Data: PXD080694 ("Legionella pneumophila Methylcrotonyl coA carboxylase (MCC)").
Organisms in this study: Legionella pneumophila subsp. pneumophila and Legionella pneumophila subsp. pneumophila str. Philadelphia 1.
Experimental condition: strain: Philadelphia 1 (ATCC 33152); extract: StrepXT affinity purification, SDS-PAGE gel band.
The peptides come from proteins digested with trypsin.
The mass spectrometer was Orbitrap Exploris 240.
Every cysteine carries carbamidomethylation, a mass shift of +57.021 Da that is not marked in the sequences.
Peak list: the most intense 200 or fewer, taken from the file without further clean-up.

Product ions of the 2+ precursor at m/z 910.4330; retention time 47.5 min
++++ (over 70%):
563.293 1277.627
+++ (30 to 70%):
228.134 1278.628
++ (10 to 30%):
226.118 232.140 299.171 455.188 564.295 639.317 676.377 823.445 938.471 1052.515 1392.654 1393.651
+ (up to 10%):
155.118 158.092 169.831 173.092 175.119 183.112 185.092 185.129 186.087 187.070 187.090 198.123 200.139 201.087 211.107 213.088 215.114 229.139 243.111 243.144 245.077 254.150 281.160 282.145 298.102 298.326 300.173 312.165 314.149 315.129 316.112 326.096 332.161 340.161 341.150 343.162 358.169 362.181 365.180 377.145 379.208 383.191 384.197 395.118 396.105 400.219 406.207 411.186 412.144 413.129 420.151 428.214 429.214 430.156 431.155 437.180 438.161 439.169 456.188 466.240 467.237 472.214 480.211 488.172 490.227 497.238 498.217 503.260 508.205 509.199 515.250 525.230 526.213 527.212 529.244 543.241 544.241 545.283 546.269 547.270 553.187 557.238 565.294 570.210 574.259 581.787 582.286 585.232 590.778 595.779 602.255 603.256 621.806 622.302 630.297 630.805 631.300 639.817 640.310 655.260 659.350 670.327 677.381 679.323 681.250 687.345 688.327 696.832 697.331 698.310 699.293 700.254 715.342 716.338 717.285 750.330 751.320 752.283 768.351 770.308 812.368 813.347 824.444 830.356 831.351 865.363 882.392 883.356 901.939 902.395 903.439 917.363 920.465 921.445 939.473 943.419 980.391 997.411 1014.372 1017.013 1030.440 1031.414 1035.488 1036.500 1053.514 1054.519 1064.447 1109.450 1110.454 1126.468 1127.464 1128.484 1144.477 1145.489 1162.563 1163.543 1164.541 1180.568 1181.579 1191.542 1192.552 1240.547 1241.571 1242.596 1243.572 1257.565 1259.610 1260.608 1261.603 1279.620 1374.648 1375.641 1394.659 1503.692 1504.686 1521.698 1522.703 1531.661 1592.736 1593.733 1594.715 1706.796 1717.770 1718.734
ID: INAEDPQNDFLPSFGR (prob. 0.99)
PTMs: none; Mass error: -1.2 ppm; Intensity explained: 87%; Organism: Legionella pneumophila; Observed mass: 1818.851 Da
Matched peaks:
158.092 y(1)-NH3
173.092 internal AE-CO
175.119 y(1)
185.092 internal PS
186.087 internal NA
187.090 internal NA M+1
198.123 internal PQ-CO
200.139 a(2)
201.087 internal AE
211.107 b(2)-NH3
213.088 internal DP
215.114 y(2)-NH3
226.118 internal PQ
228.134 b(2)
229.139 b(2) M+1
232.140 y(2)
243.111 internal QN
245.077 internal ED
281.160 b(3)-H2O
282.145 b(3)-NH3
298.102 internal AED-H2O
299.171 b(3)
300.173 b(3) M+1
314.149 internal PSF-H2O
315.129 internal NAE
316.112 internal AED
332.161 internal PSF
340.161 internal PQN
362.181 y(3)-NH3
377.145 internal NDF
379.208 y(3)
400.219 a(4)
411.186 b(4)-NH3
428.214 b(4)
429.214 b(4) M+1
430.156 internal NAED
455.188 internal DPQN
456.188 internal DPQN M+1
466.240 y(4)
490.227 internal NDFL
525.230 b(5)-H2O
526.213 b(5)-NH3
527.212 b(5)-NH3 M+1
543.241 b(5)
544.241 b(5) M+1
545.283 y(5)-H2O
546.269 y(5)-NH3
547.270 y(5)-NH3 M+1
563.293 y(5)
564.295 y(5) M+1
565.294 y(5) M+2
581.787 y(10)-H2O^2+
582.286 y(10)-H2O^2+ M+1
602.255 internal PQNDF
603.256 internal PQNDF M+1
630.805 y(11)-NH3^2+
639.317 y(11)^2+
639.817 y(11)^2+ M+1
659.350 y(6)-NH3
676.377 y(6)
677.381 y(6) M+1
696.832 y(12)^2+
697.331 y(12)^2+ M+1
715.342 internal PQNDFL
751.320 b(7)-NH3
768.351 b(7)
823.445 y(7)
824.444 y(7) M+1
865.363 b(8)-NH3
882.392 b(8)
920.465 y(8)-H2O
921.445 y(8)-NH3
938.471 y(8)
939.473 y(8) M+1
980.391 b(9)-NH3
1035.488 y(9)-NH3
1036.500 y(9)-NH3 M+1
1052.515 y(9)
1053.514 y(9) M+1
1054.519 y(9) M+2
1127.464 b(10)-NH3
1162.563 y(10)-H2O
1163.543 y(10)-NH3
1164.541 y(10)-NH3 M+1
1180.568 y(10)
1181.579 y(10) M+1
1240.547 b(11)-NH3
1257.565 b(11)
1259.610 y(11)-H2O
1260.608 y(11)-NH3
1261.603 y(11)-NH3 M+1
1277.627 y(11)
1278.628 y(11) M+1
1279.620 y(11) M+2
1374.648 y(12)-H2O
1375.641 y(12)-H2O M+1
1392.654 y(12)
1393.651 y(12) M+1
1394.659 y(12) M+2
1503.692 y(13)-H2O
1504.686 y(13)-H2O M+1
1521.698 y(13)
1522.703 y(13) M+1
1592.736 y(14)
1593.733 y(14) M+1